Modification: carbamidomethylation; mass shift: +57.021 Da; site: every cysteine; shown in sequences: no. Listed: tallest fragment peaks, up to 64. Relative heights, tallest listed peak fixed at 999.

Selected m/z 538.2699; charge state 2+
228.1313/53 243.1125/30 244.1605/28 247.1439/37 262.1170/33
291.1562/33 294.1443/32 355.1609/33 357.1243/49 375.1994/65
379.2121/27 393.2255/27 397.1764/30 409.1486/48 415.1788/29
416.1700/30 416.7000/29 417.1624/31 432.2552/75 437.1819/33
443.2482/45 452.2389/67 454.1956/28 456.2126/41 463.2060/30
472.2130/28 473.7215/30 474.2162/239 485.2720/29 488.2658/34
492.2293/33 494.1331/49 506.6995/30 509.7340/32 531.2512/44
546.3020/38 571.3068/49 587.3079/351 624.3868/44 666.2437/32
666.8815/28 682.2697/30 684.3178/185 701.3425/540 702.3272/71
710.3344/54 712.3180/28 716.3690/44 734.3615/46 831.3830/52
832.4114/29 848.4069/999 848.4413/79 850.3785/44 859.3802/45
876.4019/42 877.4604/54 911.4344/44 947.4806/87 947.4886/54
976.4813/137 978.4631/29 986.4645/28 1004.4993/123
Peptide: AGVFNLTD[Dehydrated]EK [30%]; else AGVFNLT[Dehydrated]DEK [30%]; else AGVFNLTDE[Dehydrated]K [25%]
Source protein: TonB-dependent outer membrane channel HutA (hutA, A0A0H3CA06); Residues: 689-698; Organism: Caulobacter vibrioides; Precursor neutral mass: 1074.525 Da
Fragment ions (first sequence): {"228.1313": "b3", "247.1439": "int(VF)", "262.1170": "int(FN)", "355.1609": "y3-H2O", "375.1994": "b4", "456.2126": "y4-H2O", "472.2130": "b5-NH3", "474.2162": "y4", "587.3079": "y5", "684.3178": "y6-NH3", "701.3425": "y6", "831.3830": "y7-NH3", "848.4069": "y7", "911.4344": "b9-H2O", "947.4806": "y8", "1004.4993": "y9"}

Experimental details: Source species: Caulobacter vibrioides NA1000. Conditions of this sample: strain: NA1000; material: whole cells. Proteins were cut into peptides with trypsin. Instrument used: timsTOF Pro.